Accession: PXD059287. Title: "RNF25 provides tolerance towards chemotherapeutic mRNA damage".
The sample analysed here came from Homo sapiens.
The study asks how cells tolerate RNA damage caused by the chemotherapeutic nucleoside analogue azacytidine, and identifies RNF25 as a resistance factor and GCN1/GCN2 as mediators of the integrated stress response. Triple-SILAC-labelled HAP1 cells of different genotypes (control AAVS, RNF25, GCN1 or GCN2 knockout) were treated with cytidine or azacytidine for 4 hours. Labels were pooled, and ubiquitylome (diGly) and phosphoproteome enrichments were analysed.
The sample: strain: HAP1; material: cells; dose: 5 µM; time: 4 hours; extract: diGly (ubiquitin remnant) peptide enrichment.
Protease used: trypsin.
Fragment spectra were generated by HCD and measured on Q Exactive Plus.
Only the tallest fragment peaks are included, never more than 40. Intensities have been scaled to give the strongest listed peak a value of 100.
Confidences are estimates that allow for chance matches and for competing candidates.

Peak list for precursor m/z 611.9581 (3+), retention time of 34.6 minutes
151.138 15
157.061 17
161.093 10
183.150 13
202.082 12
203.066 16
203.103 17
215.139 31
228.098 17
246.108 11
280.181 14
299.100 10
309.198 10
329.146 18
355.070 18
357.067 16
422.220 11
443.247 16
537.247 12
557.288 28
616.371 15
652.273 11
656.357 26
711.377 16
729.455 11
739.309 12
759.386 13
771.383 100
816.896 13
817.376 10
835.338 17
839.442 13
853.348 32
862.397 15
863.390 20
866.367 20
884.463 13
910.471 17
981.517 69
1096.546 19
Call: GGSDDSSK(+4.03)DPIDVNYEK(+4.03), 99%
Modified residues: a SILAC label on K8 and a SILAC label on K17; Elemental formula: C75H108[2H]8N20O33; Calculated mass: 1832.8516 Da; Mass error: +0.5 ppm; Matched intensity: 57%; Cleavages seen: 11 of 16; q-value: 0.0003; Protein match: Poly [ADP-ribose] polymerase 1 (PARP1, P09874)
Fragment annotation: y_1 151.14, y_2 280.18, y_3 443.25, y_4 557.29, y_5 656.36, y_6 771.38, y_7 884.46, y_8 981.52, y_9 1096.55, y_13²⁺ 759.39, y_14²⁺ 816.90, b_3 202.08, b_9 853.35, b_4-H2O 299.10, b_9-H2O 835.34, internal SD 203.07, internal DVN 329.15, internal DSSK(+4.03) 422.22